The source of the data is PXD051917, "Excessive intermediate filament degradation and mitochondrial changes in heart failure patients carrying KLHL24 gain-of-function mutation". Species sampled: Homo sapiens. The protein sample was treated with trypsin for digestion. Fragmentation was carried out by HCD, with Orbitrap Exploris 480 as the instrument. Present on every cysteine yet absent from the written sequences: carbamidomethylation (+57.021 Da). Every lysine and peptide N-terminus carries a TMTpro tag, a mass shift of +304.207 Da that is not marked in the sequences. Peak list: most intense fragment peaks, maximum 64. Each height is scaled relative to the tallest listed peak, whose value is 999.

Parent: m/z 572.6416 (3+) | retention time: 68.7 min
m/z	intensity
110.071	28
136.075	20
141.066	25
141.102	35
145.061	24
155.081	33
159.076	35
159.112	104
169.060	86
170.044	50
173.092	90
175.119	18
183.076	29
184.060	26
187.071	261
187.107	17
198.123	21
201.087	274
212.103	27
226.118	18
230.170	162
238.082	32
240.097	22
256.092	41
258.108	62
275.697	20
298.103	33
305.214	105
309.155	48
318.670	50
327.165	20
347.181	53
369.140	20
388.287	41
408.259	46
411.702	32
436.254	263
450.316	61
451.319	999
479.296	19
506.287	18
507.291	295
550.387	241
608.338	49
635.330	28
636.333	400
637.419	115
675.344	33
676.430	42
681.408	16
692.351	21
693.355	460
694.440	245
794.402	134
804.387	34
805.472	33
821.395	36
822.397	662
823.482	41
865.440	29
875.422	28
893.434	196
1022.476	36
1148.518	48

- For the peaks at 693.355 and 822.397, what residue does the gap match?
  Subtraction gives 129.042, which matches the residue mass of glutamate (E) (129.043).

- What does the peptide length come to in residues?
  Its length is 11 residues.

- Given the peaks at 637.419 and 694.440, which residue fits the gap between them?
  The difference is 57.021, which corresponds to glycine (G), residue mass 57.021.

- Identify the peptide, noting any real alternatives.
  {"MAEGEAEGSVK": "99%"}

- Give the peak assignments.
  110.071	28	?
136.075	20	?
141.066	25	?
141.102	35	?
145.061	24	int. GS
155.081	33	?
159.076	35	int. EG-CO
159.112	104	int. SV-CO
169.060	86	int. EG-H2O
170.044	50	?
173.092	90	int. AE-CO
175.119	18	?
183.076	29	int. AE-H2O
184.060	26	?
187.071	261	int. EG
187.107	17	int. SV
198.123	21	?
201.087	274	int. AE
212.103	27	?
226.118	18	?
230.170	162	?
238.082	32	?
240.097	22	int. AEG-H2O
256.092	41	?
258.108	62	int. AEG
275.697	20	y_2^2
298.103	33	?
305.214	105	whole tag
309.155	48	?
318.670	50	?
327.165	20	?
347.181	53	?
369.140	20	?
388.287	41	?
408.259	46	a_1
411.702	32	?
436.254	263	b_1
450.316	61	?
451.319	999	y_1
479.296	19	a_2
506.287	18	?
507.291	295	b_2
550.387	241	y_2
608.338	49	a_3
635.330	28	?
636.333	400	b_3
637.419	115	y_3
675.344	33	b_4-H2O
676.430	42	y_4-H2O
681.408	16	?
692.351	21	?
693.355	460	b_4
694.440	245	y_4
794.402	134	a_5
804.387	34	b_5-H2O
805.472	33	y_5-H2O
821.395	36	?
822.397	662	b_5
823.482	41	y_5
865.440	29	a_6
875.422	28	b_6-H2O
893.434	196	b_6
1022.476	36	b_7
1148.518	48	b_9-H2O

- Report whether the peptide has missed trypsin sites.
  Count: 0.

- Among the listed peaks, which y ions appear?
  y1, y2, y3, y4 and y5.

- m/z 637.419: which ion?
  That's y_3 at m/z 637.419, in other words the last 3 residues (SVK), charge 1+.